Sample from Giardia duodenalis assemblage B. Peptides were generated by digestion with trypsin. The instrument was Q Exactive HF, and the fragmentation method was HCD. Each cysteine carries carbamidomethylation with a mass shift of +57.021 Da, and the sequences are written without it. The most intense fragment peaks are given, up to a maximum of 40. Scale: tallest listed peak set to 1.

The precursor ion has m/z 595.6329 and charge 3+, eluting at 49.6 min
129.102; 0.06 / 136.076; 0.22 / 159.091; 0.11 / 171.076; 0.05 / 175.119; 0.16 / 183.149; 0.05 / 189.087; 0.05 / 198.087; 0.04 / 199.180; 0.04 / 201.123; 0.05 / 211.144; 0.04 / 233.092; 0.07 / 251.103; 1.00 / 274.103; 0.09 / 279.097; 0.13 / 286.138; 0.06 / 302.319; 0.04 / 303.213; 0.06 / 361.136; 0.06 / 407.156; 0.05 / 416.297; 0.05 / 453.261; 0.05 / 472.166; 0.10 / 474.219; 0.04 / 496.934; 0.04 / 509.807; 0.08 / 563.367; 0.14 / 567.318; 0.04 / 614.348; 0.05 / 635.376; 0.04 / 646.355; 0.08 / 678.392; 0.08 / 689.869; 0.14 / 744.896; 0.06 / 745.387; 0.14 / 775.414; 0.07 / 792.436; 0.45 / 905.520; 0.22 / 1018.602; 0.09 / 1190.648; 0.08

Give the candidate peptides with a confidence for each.
  DYQSTGDLINDFLKR: secure, 99%

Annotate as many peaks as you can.
136.076 (imm(Y)), 171.076 (internal ST-H2O), 175.119 (y1+), 189.087 (internal ST), 251.103 (a2+), 274.103 (internal TGD), 279.097 (b2+), 286.138 (internal GDL), 303.213 (y2+), 361.136 (internal STGD), 407.156 (b3+), 416.297 (y3+), 453.261 (y7++), 509.807 (y8++), 563.367 (y4+), 567.318 (y9++), 646.355 (y11++), 678.392 (y5+), 689.869 (y12++), 744.896 (y13-H2O++), 745.387 (y13-NH3++), 775.414 (y6-NH3+), 792.436 (y6+), 905.520 (y7+), 1018.602 (y8+), 1190.648 (y10+)

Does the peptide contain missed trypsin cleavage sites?
Yes, 1: after K14.

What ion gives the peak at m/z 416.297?
The peak at m/z 416.297 is y3+: the last 3 residues (LKR), charge 1+.

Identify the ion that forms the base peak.
The peak at m/z 251.103 is a2+: the first 2 residues (DY), charge 1+, minus CO.